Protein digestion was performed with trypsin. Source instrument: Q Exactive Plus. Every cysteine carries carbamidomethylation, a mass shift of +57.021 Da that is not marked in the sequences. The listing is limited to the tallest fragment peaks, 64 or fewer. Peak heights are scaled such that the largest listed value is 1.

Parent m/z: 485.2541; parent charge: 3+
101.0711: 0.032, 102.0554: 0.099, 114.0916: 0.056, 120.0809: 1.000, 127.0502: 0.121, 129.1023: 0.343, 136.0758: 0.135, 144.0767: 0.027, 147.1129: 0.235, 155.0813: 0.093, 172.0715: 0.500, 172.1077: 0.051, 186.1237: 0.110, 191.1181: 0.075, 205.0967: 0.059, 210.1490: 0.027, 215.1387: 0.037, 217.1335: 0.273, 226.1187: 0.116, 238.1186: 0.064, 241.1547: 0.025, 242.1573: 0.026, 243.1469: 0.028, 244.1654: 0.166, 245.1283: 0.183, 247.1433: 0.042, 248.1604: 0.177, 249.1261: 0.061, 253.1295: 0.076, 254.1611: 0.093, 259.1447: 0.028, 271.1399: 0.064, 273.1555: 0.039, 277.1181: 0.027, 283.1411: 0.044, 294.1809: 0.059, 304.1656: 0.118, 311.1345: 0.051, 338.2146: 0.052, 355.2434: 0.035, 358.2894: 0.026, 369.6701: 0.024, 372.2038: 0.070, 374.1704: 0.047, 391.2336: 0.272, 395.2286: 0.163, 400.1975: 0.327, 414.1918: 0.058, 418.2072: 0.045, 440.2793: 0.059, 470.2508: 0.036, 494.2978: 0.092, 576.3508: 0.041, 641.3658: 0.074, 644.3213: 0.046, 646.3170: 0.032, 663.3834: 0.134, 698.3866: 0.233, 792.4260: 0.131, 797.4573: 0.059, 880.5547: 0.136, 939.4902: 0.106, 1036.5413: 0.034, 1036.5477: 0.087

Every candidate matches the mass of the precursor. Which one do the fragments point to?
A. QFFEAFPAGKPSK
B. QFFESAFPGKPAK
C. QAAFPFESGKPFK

C, that is, QAAFPFESGKPFK.

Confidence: very strong, 99%
Ions assigned: a1 (101.0711), imm(E) (102.0554), imm(F) (120.0809), y1-18 (129.1023), y1 (147.1129), a2 (172.1077), a3 (243.1469), b3-18 (253.1295), b3 (271.1399), int(SGK) (273.1555), y2 (294.1809), int(PFE) (374.1704), y3 (391.2336), b4-18 (400.1975), b4 (418.2072), y8^2+ (470.2508), y5 (576.3508), b6-18 (644.3213), int(PFESGK) (646.3170), y6 (663.3834), y7 (792.4260), y8 (939.4902), y9 (1036.5477)
Probable second peptide in the scan: GNVGFVFTK, charge 2, m/z 484.76; its peaks: b2 (172.0715), y2 (248.1604), y3 (395.2286), y4 (494.2978), y5 (641.3658), y6 (698.3866), y7 (797.4573)